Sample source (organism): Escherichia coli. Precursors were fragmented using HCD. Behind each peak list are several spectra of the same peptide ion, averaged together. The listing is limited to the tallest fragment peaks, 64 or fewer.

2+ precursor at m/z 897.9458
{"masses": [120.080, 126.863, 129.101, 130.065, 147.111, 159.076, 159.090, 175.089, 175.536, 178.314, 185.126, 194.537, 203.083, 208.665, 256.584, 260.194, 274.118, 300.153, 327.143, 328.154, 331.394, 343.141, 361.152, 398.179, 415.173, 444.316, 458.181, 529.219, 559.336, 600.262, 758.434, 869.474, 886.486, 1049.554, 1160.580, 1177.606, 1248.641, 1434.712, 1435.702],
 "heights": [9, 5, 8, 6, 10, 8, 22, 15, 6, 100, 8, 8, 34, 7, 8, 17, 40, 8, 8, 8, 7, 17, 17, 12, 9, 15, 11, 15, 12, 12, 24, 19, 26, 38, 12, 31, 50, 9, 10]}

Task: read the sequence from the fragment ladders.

Since the precursor at m/z 897.9458 has charge 2+, its neutral mass is 1793.877 Da.

y series (read from the C-terminus; start 19.018, water plus a proton):
y1 147.111: +128.093 = K
y2 260.194: +113.083 = L/I
y4 444.316: +184.122 = perhaps A + L/I (order unknown)
y5 559.336: +115.020 = D
y7 758.434: +199.098 = perhaps A + Q (order unknown)
y8 886.486: +128.052 = Q
y9 1049.554: +163.068 = Y
y10 1177.606: +128.052 = Q
y11 1248.641: +71.035 = A
y12 1434.712: +186.071 = W
Last y ion to whole peptide (MH+): 360.17 = an unresolved gap

b series, read from the N-terminus, beginning at a proton (1.007):
b2 203.083: +202.076 = perhaps A + M, or C + V, or D + S, or T + T (order unknown)
b3 274.118: +71.035 = A
b4 361.152: +87.034 = S

These singly charged ions give only part of the sequence: (202.076 Da)ASWAQYQ(199.098 Da)D(184.122 Da)LK. Any L could be I.

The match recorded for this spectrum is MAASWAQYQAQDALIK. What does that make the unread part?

Gap 202.076 -> MA (202.078)
Gap 199.098 -> AQ (199.096)
Gap 184.122 -> AL (184.121)
Total: 1793.877 Da calculated, 1793.877 Da from the precursor.

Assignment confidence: 99%
Interpreted peaks:
129.101	y1-H2O
147.111	y1
159.076	AS internal
159.090	imm. W
175.089	a2
185.126	AL internal
203.083	b2
260.194	y2
274.118	b3
300.153	DAL internal
328.154	QAQ internal
343.141	b4-H2O
361.152	b4
444.316	y4
529.219	b5-H2O
559.336	y5
600.262	b6-H2O
758.434	y7
869.474	y8-NH3
886.486	y8
1049.554	y9
1160.580	y10-NH3
1177.606	y10
1248.641	y11
1434.712	y12
1435.702	y12 13C